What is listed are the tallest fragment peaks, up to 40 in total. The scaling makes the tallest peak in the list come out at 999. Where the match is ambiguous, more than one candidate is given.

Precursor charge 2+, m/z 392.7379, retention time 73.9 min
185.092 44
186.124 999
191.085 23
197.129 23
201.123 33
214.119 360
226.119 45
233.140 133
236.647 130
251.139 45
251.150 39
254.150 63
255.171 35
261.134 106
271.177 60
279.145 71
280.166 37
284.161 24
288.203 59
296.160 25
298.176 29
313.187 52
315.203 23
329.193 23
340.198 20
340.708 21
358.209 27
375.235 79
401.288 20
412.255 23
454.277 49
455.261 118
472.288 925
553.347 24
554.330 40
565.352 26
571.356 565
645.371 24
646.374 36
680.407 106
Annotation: 288.203 (y2), 375.235 (y3), 472.288 (y4), 236.647 (y4++), 571.356 (y5), 214.119 (b2), 313.187 (b3), 271.177 (y2-NH3), 358.209 (y3-NH3), 454.277 (y4-H2O), 455.261 (y4-NH3), 553.347 (y5-H2O), 554.330 (y5-NH3), 296.160 (b3-NH3), 186.124 (a2), 185.092 (int. PS), 197.129 (int. VP), 201.123 (int. SL), 280.166 (int. PSL-H2O), 284.161 (int. VPS), 298.176 (int. PSL)
Candidates, best first: {"NVVPSLR": 0.99}
Precursor mass error: +1.2 ppm
Share of listed intensity explained: 81%
Bonds covered: 4 of 6
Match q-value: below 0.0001
Stretches of unproven order: N1-V2, L6-R7

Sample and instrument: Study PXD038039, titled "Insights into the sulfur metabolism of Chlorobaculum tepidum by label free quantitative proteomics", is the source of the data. The sample analysed here came from Chlorobaculum tepidum TLS. Conditions of this sample: material: whole cell lysate; time: 40 hours post incubation. Enzyme: trypsin. The technique used to fragment the peptides was HCD.